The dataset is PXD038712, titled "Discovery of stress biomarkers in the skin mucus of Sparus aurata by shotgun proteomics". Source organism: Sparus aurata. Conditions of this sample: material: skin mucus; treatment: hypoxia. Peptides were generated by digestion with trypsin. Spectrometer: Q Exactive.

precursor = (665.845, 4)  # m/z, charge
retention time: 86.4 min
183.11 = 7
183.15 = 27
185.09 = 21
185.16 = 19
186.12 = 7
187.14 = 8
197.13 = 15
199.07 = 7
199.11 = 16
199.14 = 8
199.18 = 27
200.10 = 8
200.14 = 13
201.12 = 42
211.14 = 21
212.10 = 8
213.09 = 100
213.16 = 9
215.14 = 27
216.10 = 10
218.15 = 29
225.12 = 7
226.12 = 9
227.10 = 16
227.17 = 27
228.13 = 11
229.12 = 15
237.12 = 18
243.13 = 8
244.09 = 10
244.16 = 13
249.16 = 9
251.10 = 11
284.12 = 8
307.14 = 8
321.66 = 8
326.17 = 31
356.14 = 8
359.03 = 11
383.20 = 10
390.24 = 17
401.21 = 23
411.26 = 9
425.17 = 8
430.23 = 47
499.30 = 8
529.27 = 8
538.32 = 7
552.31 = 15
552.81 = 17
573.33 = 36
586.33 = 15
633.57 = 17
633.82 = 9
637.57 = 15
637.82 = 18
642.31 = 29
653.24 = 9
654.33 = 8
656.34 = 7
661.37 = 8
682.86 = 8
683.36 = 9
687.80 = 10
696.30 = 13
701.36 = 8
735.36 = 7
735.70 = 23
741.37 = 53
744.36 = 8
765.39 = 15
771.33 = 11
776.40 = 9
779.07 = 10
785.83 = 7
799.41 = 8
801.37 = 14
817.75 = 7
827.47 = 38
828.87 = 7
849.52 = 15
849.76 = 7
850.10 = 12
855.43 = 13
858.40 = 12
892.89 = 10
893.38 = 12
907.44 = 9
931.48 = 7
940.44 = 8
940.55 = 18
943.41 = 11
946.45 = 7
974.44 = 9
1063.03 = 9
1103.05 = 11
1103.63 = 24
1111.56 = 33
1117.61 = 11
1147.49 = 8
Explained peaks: [(401.21, "y3"), (529.27, "y4"), (744.36, "y6"), (858.40, "y7"), (1147.49, "y10"), (1063.03, "y19++"), (1111.56, "y20++"), (741.37, "y20+++"), (779.07, "y21+++"), (849.76, "y23+++"), (637.57, "y23++++"), (211.14, "b2"), (326.17, "b3"), (383.20, "y3-H2O"), (1103.05, "y20-NH3++"), (183.15, "a2"), (637.82, "y23++++ isotope"), (850.10, "y23+++ isotope")]
Candidate sequences:
1) LPDIPGVTRPLKPESSDNTNQPER 90%
Mods: none | Elemental formula: C113H186N34O40 | Calculated monoisotopic mass: 2659.3566 Da | Explained intensity: 21% | Protein match: Eukaryotic translation initiation factor 4E binding protein 1 (LOC115592884, A0A671XAN8) | Protein positions: 73-96 | Neutral mass: 2659.351 Da